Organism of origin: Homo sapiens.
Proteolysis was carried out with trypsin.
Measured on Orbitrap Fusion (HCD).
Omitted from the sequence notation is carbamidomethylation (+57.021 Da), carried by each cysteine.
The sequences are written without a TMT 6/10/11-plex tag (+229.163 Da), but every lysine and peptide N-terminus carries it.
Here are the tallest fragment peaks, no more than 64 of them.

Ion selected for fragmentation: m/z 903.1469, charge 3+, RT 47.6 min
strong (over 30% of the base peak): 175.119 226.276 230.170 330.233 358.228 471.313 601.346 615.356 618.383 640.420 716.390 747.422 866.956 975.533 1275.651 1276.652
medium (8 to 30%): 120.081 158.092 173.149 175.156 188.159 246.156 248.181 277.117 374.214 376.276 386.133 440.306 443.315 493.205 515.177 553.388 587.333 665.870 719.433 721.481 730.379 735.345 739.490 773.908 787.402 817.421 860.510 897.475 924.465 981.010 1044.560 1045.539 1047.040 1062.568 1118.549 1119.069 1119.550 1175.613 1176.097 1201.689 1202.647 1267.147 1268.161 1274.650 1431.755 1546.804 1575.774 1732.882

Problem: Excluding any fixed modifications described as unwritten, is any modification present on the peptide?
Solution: None.

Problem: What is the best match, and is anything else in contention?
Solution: QLFEIDSVDTEGKGDIQQAR [secure, 99%]

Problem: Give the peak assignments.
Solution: {"120.081": "immonium F", "158.092": "y(1)-NH3", "175.119": "y(1)", "230.170": "whole tag", "246.156": "y(2)", "277.117": "int. FE", "330.233": "a(1)", "358.228": "b(1)", "374.214": "y(3)", "443.315": "a(2)", "471.313": "b(2)", "587.333": "int. GKGD", "601.346": "y(9) 2+", "615.356": "y(5)", "618.383": "b(3)", "665.870": "y(10) 2+", "716.390": "y(11) 2+", "719.433": "a(4)", "730.379": "y(6)", "747.422": "b(4)", "773.908": "y(12) 2+", "787.402": "y(7)", "860.510": "b(5)", "866.956": "y(14) 2+", "897.475": "parent-NH3 3+", "924.465": "y(15) 2+", "975.533": "b(6)", "981.010": "y(16) 2+", "1044.560": "b(7)-H2O", "1045.539": "y(17) 2+", "1047.040": "b(15) 2+", "1062.568": "b(7)", "1119.069": "y(18) 2+", "1175.613": "y(19) 2+", "1201.689": "y(9)", "1267.147": "b(19) 2+", "1276.652": "b(9)", "1431.755": "y(11)", "1546.804": "y(12)", "1732.882": "y(14)"}

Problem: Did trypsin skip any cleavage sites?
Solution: 1 missed, following K13.

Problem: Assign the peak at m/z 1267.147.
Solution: Assignment for m/z 1267.147: b(19) 2+, i.e. the first 19 residues (QLFEIDSVDTEGKGDIQQA), charge 2+.